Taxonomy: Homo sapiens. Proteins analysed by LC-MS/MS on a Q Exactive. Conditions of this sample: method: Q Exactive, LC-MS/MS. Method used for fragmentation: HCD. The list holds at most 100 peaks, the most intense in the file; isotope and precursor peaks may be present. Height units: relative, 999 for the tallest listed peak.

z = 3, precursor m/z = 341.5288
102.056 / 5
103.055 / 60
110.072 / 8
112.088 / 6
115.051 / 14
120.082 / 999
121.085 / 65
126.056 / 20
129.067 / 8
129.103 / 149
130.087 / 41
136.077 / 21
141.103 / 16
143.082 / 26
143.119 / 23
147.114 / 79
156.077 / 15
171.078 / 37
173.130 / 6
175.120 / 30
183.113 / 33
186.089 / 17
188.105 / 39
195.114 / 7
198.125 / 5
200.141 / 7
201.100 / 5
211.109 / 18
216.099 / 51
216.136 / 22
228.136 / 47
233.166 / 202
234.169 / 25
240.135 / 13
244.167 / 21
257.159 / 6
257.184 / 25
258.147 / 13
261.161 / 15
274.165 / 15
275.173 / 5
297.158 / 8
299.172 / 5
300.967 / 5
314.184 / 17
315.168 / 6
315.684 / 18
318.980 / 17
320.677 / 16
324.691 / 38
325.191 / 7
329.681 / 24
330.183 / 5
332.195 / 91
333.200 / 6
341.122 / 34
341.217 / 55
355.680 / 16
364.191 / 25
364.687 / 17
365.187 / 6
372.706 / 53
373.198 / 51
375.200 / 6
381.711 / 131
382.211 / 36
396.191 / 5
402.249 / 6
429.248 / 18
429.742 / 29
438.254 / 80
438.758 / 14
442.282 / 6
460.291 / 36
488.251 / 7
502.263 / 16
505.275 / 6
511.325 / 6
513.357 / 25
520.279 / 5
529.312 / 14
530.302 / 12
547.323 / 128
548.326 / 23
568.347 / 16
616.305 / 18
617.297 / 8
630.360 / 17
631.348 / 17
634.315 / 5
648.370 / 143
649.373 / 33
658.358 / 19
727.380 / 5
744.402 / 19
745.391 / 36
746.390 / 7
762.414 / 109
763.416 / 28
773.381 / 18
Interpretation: FINTSKGQK, high
Modifications: none; Formula: C45H75N13O14; Calculated mass: 1021.5556 Da; Source protein: 60 kDa heat shock protein, mitochondrial (HSPD1, P10809); Stretches of unproven order: none
Peaks accounted for: [(120.082, "imm. F"), (121.085, "imm. F iso1"), (129.103, "y1-H2O"), (130.087, "y1-NH3"), (147.114, "y1"), (186.089, "internal-GQ"), (188.105, "internal-NT-CO"), (198.125, "internal-SK-H2O"), (200.141, "internal-IN-CO"), (216.099, "internal-NT"), (216.136, "internal-SK"), (228.136, "internal-IN"), (233.166, "a2"), (234.169, "a2 iso1"), (258.147, "y2-NH3"), (261.161, "b2"), (274.165, "y5²⁺"), (275.173, "y2"), (314.184, "y3-H2O"), (315.168, "y3-NH3"), (315.684, "y6-H2O²⁺"), (324.691, "y6²⁺"), (325.191, "y6²⁺ iso1"), (332.195, "y3"), (333.200, "y3 iso1"), (372.706, "y7-H2O²⁺"), (373.198, "y7-NH3²⁺"), (381.711, "y7²⁺"), (382.211, "y7²⁺ iso1"), (429.248, "y8-H2O²⁺"), (429.742, "y8-NH3²⁺"), (438.254, "y8²⁺"), (438.758, "y8²⁺ iso1"), (442.282, "y4-H2O"), (460.291, "y4"), (529.312, "y5-H2O"), (530.302, "y5-NH3"), (547.323, "y5"), (548.326, "y5 iso1"), (630.360, "y6-H2O"), (631.348, "y6-NH3"), (648.370, "y6"), (649.373, "y6 iso1"), (744.402, "y7-H2O"), (745.391, "y7-NH3"), (746.390, "y7-NH3 iso1"), (762.414, "y7"), (763.416, "y7 iso1")]